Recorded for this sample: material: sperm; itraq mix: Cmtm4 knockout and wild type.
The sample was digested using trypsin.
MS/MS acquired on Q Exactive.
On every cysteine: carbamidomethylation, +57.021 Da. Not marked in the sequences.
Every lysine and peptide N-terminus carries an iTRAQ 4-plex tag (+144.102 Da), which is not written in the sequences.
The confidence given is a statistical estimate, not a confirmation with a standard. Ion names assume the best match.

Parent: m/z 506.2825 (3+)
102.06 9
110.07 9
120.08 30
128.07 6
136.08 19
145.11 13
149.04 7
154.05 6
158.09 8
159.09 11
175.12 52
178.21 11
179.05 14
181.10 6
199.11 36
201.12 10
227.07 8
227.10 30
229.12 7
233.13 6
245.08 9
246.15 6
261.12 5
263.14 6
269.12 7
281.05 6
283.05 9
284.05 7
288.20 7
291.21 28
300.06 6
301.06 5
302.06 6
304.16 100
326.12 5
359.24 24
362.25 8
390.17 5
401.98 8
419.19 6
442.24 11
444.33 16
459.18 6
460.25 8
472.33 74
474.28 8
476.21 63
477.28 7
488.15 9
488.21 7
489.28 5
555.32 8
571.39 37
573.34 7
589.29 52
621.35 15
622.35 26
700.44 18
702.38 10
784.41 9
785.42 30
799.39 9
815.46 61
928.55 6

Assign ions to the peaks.
175.12 → y1
304.16 → y2
419.19 → y3
476.21 → y4
589.29 → y5
702.38 → y6
246.15 → b1
359.24 → b2
472.33 → b3
571.39 → b4
700.44 → b5
815.46 → b6
928.55 → b7
158.09 → y1-17
459.18 → y4-17
444.33 → a3
201.12 → int(VE-28)
227.07 → int(ED-18)
229.12 → int(VE)
245.08 → int(ED)
102.06 → E immonium
145.11 → intact tag

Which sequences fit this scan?
TLLVEDILGDER, probability 99%